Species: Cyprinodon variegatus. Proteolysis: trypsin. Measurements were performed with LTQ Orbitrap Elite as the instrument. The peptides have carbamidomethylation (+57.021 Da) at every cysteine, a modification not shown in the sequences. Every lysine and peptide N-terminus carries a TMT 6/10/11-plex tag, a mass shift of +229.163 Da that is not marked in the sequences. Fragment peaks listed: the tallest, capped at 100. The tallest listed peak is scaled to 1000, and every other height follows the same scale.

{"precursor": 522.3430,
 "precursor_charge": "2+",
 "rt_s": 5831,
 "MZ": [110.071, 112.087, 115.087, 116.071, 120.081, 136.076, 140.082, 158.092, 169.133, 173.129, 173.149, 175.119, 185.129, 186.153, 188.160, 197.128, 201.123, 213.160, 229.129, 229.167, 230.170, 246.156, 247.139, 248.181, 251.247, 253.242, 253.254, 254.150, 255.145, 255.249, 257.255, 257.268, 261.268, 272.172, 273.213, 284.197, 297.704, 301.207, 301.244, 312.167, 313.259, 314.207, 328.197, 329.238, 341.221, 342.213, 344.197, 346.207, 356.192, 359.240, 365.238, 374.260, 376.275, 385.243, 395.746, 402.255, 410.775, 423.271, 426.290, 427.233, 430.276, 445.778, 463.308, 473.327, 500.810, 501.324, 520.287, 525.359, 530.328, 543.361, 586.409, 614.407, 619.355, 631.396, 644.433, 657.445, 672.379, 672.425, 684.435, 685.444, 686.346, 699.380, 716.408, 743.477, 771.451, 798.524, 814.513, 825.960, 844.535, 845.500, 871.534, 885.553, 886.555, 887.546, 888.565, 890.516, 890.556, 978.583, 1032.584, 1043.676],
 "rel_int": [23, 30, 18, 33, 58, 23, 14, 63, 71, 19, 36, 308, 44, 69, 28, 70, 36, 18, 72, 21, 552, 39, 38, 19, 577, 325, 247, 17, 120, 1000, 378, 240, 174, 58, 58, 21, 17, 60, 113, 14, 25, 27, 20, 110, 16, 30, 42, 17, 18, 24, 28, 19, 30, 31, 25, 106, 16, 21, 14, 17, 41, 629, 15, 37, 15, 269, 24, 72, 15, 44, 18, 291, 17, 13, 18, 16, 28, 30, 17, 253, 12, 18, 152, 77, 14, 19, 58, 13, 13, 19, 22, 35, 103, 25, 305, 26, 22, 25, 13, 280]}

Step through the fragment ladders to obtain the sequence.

The 2+ precursor at m/z 522.3430 corresponds to a neutral mass of 1042.671 Da.

y series, C-terminal residue first, counted from water plus a proton (19.018):
y1 175.119: +156.101 = R
y2 246.156: +71.037 = A
y3 359.240: +113.084 = L/I
y4 430.276: +71.036 = A
y5 543.361: +113.085 = L/I
y7 743.477: +200.116 = a gap that could be L/I + S, or T + V
From the last y ion up to MH+: 300.20 = A with the terminal +229.16

b series from the N-terminal end, starting value H+ (1.007):
b1 301.207: +300.200 = A with the terminal +229.16
b2 402.255: +101.048 = T
b3 501.324: +99.069 = V
b4 614.407: +113.083 = L/I
b5 685.444: +71.037 = A
b6 798.524: +113.080 = L/I
Beyond the last b ion, up to the whole peptide (MH+, less water): 227.14 = a gap that could be A + R, or L/I + N, or Q + V

Sequence matched: ATVLALAR (theoretical mass 1042.670 Da). Telling L from I takes more than these masses.

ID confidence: 99%
Peak annotations:
112.087 → imm(R-NH3)
158.092 → y1-NH3
175.119 → y1
229.129 → y2-NH3
230.170 → whole tag
246.156 → y2
273.213 → a1
284.197 → internal VLA
301.207 → b1
314.207 → internal TVL
342.213 → y3-NH3
359.240 → y3
374.260 → a2
385.243 → internal TVLA
402.255 → b2
430.276 → y4
473.327 → a3
501.324 → b3
543.361 → y5
586.409 → a4
614.407 → b4
657.445 → a5
685.444 → b5
743.477 → y7
798.524 → b6
1043.676 → p
Apparently also in the isolation window: VPVFTPR, charge 2, m/z 522.82; its peaks: y2 272.172, b2 426.290, y4 520.287, b3 525.359, y5 619.355, b4 672.425, y6 716.408